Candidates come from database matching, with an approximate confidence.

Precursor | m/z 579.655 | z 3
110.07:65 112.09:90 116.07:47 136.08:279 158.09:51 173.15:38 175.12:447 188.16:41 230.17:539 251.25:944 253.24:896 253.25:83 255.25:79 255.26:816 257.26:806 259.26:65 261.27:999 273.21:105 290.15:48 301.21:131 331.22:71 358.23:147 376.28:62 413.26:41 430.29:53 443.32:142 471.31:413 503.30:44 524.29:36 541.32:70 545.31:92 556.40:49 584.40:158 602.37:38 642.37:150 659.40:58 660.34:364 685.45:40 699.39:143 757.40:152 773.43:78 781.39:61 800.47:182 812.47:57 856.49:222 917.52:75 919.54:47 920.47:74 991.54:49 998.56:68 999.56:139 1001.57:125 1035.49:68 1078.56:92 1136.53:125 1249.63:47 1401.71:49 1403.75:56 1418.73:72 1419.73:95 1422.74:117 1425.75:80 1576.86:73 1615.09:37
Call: (tmt)-AGLLTDYDTQVRR, probability 99%
Elemental formula: C72[13C]4H126N21[15N]O24
Monoisotopic mass: 1735.9420 Da
Explained intensity: 36%
Protein: Mitochondria-eating protein (MGAL_10B062351, A0A8B6E895)
Explained peaks:
175.12,y1
331.22,y2
430.29,y3
659.40,y5
301.21,b1
358.23,b2
471.31,b3
584.40,b4
685.45,b5
800.47,b6
1078.56,b8
158.09,y1-NH3
413.26,y3-NH3
541.32,y4-NH3
642.37,y5-NH3
757.40,y6-NH3
920.47,y7-NH3
1035.49,y8-NH3
1136.53,y9-NH3
1249.63,y10-NH3
1418.73,y12-H2O
1419.73,y12-NH3
273.21,a1
443.32,a3
556.40,a4
112.09,imm. R-NH3
136.08,imm. Y
230.17,cleaved tag

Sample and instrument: Sample from Mytilus galloprovincialis. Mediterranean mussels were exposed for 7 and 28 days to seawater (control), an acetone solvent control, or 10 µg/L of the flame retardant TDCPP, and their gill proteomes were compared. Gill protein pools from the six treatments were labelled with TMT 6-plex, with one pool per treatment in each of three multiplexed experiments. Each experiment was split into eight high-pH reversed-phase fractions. Sample details: run type: fraction series; material: gills; mixed conditions: control, solvent control (acetone) and TDCPP 10 µg/L at 7 and 28 days; extract: high pH reversed-phase peptide fraction; fraction: fraction 4. The peptides result from digestion with trypsin. Spectrometer: LTQ Orbitrap Elite.